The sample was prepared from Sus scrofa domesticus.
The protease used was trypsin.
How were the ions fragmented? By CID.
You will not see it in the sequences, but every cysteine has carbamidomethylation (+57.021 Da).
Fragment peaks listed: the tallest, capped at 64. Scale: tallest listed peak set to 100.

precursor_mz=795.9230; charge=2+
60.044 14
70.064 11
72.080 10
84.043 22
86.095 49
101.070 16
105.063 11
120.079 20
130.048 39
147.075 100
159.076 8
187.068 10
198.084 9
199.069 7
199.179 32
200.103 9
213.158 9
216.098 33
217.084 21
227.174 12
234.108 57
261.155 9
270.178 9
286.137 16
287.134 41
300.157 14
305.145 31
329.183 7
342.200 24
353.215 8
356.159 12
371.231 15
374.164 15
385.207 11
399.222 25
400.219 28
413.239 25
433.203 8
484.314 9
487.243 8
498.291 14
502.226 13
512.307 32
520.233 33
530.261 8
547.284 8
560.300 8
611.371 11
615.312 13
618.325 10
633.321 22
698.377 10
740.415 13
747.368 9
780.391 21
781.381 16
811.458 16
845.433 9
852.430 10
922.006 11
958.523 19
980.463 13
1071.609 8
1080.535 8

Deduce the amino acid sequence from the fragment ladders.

In neutral form, the 2+ precursor at m/z 795.9230 has a mass of 1589.831 Da.

Here is the y series, read from the C-terminus and starting from water plus a proton (19.018):
y1 147.075: +128.057 = Q
y2 234.108: +87.033 = S
y3 305.145: +71.037 = A
y4 433.203: +128.058 = Q
y5 520.233: +87.030 = S
y6 633.321: +113.088 = L/I
y7 780.391: +147.070 = F
y9 980.463: +200.072 = a gap that may be A + E (this step gives no order)
From: last y ion; to: whole peptide (MH+); difference: 610.38 = unidentified residues

b series, reading in from the N-terminus, initial value a proton (1.007):
b2 227.174: +226.167 = a mass that would fit L/I + L/I
b3 342.200: +115.026 = D
b4 413.239: +71.039 = A
b5 512.307: +99.068 = V
b6 611.371: +99.064 = V
b7 740.415: +129.044 = E
b8 811.458: +71.043 = A
b9 958.523: +147.065 = F
b10 1071.609: +113.086 = L/I

Reading, N- to C-terminus: {226.167}DAVVEAFLSQASQ (unresolved stretches are given as masses). L is written for L/I.

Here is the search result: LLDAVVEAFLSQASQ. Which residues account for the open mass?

LL weighs 226.168, for the gap of 226.167.
Its calculated mass is 1589.830 Da, and the precursor gives 1589.831.

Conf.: 0.99
Fragment ions:
y1+	147.075
y2+	234.108
y3+	305.145
y4+	433.203
y5+	520.233
y6+	633.321
y7+	780.391
y9+	980.463
b2+	227.174
b3+	342.200
b4+	413.239
b5+	512.307
b6+	611.371
b7+	740.415
b8+	811.458
b9+	958.523
b10+	1071.609
y1-NH3+	130.048
y2-H2O+	216.098
y2-NH3+	217.084
y3-H2O+	287.134
y5-H2O+	502.226
y6-H2O+	615.312
a2+	199.179
a5+	484.314
int(AS)	159.076
int(QA)	200.103
int(AVV)	270.178
int(DAV)	286.137
int(LDA)	300.157
int(LSQ)	329.183
int(SQAS)	374.164
int(DAVV)	385.207
int(LDAV)	399.222
int(LSQA)	400.219
imm S	60.044
imm V	72.080
imm E-H2O	84.043
imm L/I	86.095
imm Q	101.070
imm F	120.079